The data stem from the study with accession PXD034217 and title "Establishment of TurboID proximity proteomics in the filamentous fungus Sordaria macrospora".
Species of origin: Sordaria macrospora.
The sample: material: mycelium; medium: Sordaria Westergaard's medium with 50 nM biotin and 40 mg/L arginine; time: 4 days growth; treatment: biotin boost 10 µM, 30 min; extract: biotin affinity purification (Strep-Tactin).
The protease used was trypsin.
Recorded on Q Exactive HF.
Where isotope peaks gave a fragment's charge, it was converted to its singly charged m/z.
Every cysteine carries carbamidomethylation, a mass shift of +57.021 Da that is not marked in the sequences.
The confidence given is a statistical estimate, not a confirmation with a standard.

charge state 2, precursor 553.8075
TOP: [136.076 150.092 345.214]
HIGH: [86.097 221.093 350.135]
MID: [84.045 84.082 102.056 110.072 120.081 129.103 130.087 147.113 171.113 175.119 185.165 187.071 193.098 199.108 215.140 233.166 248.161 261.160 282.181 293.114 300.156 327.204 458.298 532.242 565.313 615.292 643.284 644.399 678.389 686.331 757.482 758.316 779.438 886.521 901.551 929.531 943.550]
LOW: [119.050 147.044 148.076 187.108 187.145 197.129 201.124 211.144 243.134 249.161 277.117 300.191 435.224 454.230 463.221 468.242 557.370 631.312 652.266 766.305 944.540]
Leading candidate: no reliable match